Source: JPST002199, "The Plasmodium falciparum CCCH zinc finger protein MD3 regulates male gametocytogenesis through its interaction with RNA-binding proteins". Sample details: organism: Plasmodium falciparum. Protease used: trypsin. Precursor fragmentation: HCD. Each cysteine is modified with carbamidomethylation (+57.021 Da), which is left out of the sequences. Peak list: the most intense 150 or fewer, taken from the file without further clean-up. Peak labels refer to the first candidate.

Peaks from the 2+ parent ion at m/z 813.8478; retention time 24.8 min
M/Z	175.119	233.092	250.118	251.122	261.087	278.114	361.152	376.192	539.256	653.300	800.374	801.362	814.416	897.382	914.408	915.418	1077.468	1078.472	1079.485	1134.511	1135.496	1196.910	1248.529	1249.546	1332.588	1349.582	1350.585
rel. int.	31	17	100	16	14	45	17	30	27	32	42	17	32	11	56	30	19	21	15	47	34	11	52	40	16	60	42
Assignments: a2 (250.118), y11 (1349.582), y7 (914.408), y10 (1248.529), y9 (1134.511), b2 (278.114), y6 (800.374), y11 iso1 (1350.585), y5 (653.300), y1 (175.119), y7 iso1 (915.418), y3 (376.192), y4 (539.256), y8 iso1 (1078.472), y8 (1077.468), b3-18 (361.152), a2 iso1 (251.122), b2-17 (261.087), y7-17 (897.382)
ID: NYTNGYNFNYSNR
Match confidence: 99%
Competing matches: none in contention
Molecular formula: C71H95N21O24
Precursor mass error: -3.0 ppm
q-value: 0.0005
Neutral mass: 1625.681 Da
Residues whose order the peaks leave open: N1-Y2, S11-N12